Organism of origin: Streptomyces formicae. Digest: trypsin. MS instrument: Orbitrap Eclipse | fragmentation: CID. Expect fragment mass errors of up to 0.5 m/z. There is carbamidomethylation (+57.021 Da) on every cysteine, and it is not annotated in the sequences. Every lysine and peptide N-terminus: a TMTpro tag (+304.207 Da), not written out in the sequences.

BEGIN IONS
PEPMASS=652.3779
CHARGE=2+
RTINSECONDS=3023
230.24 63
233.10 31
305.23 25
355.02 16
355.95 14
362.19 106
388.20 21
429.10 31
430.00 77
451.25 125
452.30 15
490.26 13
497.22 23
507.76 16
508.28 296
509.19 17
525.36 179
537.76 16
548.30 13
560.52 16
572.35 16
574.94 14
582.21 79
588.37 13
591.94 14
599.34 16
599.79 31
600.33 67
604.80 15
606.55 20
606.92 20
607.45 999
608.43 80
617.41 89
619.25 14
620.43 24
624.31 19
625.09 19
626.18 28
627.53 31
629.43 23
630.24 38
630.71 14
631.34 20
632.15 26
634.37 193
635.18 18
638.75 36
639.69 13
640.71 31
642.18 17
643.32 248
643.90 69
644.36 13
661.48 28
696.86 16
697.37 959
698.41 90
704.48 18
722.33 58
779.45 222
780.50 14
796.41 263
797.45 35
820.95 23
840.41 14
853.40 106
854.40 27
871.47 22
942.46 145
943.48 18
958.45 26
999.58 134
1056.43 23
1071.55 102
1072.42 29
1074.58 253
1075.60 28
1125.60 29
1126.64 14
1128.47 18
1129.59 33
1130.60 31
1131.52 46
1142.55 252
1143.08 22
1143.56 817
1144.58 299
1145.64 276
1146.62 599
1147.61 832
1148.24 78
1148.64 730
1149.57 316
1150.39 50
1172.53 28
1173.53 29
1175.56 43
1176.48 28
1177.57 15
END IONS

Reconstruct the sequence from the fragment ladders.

Neutral precursor mass: 1302.741 Da, from m/z 652.3779 at charge 2+.

In the y series, reading runs from the C-terminus and begins at water plus a proton (19.018):
y1 451.25: +432.23 = K(+304.21)
y2 508.28: +57.03 = G
y3 607.45: +99.17 = V
y4 722.33: +114.88 = D
y5 779.45: +57.12 = G
y6 942.46: +163.01 = Y
What remains between the final y ion and the whole peptide (MH+)? 361.29 = G with the terminal +304.21

b ions in order from the N-terminus, measured from a proton (1.007):
b1 362.19: +361.18 = G with the terminal +304.21
b2 525.36: +163.17 = Y
b3 582.21: +56.85 = G
b4 697.37: +115.16 = D
b5 796.41: +99.04 = V
b6 853.40: +56.99 = G
MH+ minus water minus the last b ion: 432.34 = K(+304.21)

The matched sequence, GYGDVGK, has a theoretical mass of 1302.743 Da.

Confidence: very high
Marked peaks: 362.19 = b1+; 451.25 = y1+; 452.30 = y1+ isotope; 497.22 = a2+; 508.28 = y2+; 509.19 = y2+ isotope; 525.36 = b2+; 582.21 = b3+; 607.45 = y3+; 608.43 = y3+ isotope; 643.32 = prec-H2O++; 697.37 = b4+; 698.41 = b4+ isotope; 722.33 = y4+; 779.45 = y5+; 780.50 = y5+ isotope; 796.41 = b5+; 797.45 = b5+ isotope; 853.40 = b6+; 854.40 = b6+ isotope; 942.46 = y6+; 943.48 = y6+ isotope